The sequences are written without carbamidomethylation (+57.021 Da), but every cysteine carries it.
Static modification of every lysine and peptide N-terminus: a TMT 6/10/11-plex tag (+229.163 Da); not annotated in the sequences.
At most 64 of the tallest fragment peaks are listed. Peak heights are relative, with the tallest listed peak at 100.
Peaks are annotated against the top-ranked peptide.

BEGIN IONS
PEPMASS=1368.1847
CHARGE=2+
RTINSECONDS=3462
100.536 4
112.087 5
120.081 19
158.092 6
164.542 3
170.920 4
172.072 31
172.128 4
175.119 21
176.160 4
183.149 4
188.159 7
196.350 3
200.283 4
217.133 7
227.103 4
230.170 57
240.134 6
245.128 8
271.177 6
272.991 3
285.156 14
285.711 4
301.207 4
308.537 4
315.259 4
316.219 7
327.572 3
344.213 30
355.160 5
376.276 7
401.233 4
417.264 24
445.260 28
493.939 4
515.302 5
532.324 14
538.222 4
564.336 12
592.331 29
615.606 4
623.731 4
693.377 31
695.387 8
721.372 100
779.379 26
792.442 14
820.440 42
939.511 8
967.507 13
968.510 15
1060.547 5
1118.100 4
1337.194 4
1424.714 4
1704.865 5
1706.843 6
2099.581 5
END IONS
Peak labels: {"175.119": "y1", "532.324": "y4", "695.387": "y5", "344.213": "b1", "445.260": "b2", "592.331": "b3", "721.372": "b4", "820.440": "b5", "967.507": "b6", "158.092": "y1-NH3", "271.177": "y2-NH3", "515.302": "y4-NH3", "1704.865": "y16-CH4SO", "316.219": "a1", "417.264": "a2", "564.336": "a3", "693.377": "a4", "792.442": "a5", "939.511": "a6", "217.133": "FP-CO internal", "245.128": "FP internal", "112.087": "Imm-R-NH3", "120.081": "Imm-F", "230.170": "whole tag", "968.510": "b6 M+1"}
Proposed peptides: {"NTFEVFPM[+15.9949]TSSGAPISEYPFIR": "90%"}
Modifications: oxidation on M8
Theoretical neutral mass: 2734.3515 Da
Explained intensity: 72%
Backbone bonds with an ion: 9 of 21
From protein: Disco interacting protein 2 homolog C (Dip2c, E9PWR4)
Protein positions: 754-775
Order not shown by the fragments: P7-E17, P19-I21

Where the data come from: This one is from Mus musculus. Digest: trypsin. Spectra from Q Exactive, fragmentation method HCD.